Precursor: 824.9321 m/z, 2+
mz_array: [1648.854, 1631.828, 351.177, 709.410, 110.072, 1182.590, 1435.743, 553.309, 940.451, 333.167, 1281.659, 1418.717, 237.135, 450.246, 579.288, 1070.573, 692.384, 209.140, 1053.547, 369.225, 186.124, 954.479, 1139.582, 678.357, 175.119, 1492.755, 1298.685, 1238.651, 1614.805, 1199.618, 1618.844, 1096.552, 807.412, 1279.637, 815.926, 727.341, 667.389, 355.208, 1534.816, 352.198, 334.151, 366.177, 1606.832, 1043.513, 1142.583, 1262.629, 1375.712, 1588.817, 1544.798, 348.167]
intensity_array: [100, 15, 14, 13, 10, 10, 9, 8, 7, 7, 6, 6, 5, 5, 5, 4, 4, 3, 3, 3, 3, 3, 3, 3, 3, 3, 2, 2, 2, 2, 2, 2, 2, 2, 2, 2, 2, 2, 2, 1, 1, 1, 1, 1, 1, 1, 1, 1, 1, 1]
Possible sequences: {"NVHVEVFDRPSPPR": 0.99}
Modified residues: none
Elemental formula: C73H113N23O21
Error: +0.9 ppm
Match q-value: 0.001
Protein: Titin (TTN, A0A9F5I8Y1)
Neutral mass: 1647.850 Da
Order taken from the database: F7-D8, P10-S11
Interpreted peaks: 1648.85 precursor, 351.18 b3, 709.41 y6, 110.07 Imm-H, 1182.59 y10-NH3, 1435.74 y12, 553.31 y5, 940.45 b8, 333.17 b3-H2O, 1281.66 y11-NH3, 1418.72 y12-NH3, 237.14 int VH, 450.25 b4, 579.29 b5, 1070.57 y9, 692.38 y6-NH3, 209.14 int VH-CO, 1053.55 y9-NH3, 369.23 y3, 186.12 a2, 954.48 y8-NH3, 678.36 b6, 175.12 y1, 1298.69 y11, 1199.62 y10, 1096.55 b9, 807.41 b7-H2O, 815.93 precursor-H2O²⁺, 1534.82 y13, 352.20 y3-NH3, 334.15 b3-NH3, 366.18 int HVE, 1262.63 b11-H2O, 348.17 int HVE-H2O

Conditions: Sample species: Python bivittatus. Sample conditions: material: heart ventricle tissue; mixed: pooled feeding timepoints (TMT multiplex). Protease for the digest: trypsin. Acquisition instrument: Q Exactive HF-X. Charge deconvolution was applied to those fragments whose charge was readable.